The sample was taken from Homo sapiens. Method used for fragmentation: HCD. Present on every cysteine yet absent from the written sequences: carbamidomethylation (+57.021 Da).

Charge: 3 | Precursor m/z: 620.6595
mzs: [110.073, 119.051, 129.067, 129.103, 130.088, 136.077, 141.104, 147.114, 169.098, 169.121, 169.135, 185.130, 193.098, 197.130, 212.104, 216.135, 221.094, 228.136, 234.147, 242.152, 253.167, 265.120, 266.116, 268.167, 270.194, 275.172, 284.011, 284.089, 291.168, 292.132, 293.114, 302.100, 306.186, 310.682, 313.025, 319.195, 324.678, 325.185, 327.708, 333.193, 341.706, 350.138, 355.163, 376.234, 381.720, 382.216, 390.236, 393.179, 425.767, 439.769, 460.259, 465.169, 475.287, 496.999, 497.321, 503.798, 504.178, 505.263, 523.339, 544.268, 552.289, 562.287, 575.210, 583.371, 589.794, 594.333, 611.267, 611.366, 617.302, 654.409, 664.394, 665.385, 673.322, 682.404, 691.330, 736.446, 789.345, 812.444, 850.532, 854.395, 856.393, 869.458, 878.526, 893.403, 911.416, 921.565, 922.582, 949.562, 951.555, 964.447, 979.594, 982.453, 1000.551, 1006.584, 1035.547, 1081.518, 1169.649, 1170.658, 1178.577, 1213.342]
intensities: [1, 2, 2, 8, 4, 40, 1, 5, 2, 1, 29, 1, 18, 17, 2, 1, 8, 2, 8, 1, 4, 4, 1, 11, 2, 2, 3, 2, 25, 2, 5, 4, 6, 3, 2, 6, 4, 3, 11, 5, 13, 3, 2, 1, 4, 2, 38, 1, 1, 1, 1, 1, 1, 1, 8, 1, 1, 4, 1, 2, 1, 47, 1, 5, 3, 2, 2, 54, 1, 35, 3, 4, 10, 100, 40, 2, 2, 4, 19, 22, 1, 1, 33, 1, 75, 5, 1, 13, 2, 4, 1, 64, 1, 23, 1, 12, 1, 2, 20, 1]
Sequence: IRLNNAPVAGYEGDVGSK
Est. probability: 0.99
Close rivals: none
Modified residues: none
Monoisotopic mass: 1858.9537 Da
Precursor mass error: +1.6 ppm
Share of listed intensity explained: 91%
Annotated peaks:
y1 +K	147.114
y2 +S	234.147
y3 +G	291.168
y4 +V	390.236
y5 +D	505.263
y6 +G	562.287
y7 +E	691.330
y8 +Y	854.395
y9 +G	911.416
y10 +A	982.453
y11 +V	1081.518
y12 +P	1178.577
y12 2+	589.794
b2 +IR	270.194
b4 +LN	497.321
b5 +N	611.366
b5 2+	306.186
b6 +A	682.404
b6 2+	341.706
b8 +PV	878.526
b8 2+	439.769
b9 +A	949.562
b9 2+	475.287
b10 +G	1006.584
b10 2+	503.798
b11 +Y	1169.649
y1-H2O	129.103
y1-NH3	130.088
y2-H2O	216.135
y7-H2O	673.322
y9-H2O	893.403
y10-H2O	964.447
b2-NH3	253.167
b6-H2O	664.394
b6-NH3 2+	333.193
b7-NH3 2+	381.720
a5	583.371
a6	654.409
a8	850.532
a9	921.565
internal AG	129.067
internal AP-CO	141.104
internal AP	169.098
internal PV-CO	169.135
internal GY-CO	193.098
internal PV	197.130
internal GY	221.094
internal LN	228.136
internal YE-CO	265.120
internal APV	268.167
internal EGD-H2O	284.089
internal AGY	292.132
internal YE	293.114
internal EGD	302.100
internal GYE	350.138
imm(Y)	136.077
b11 13C	1170.658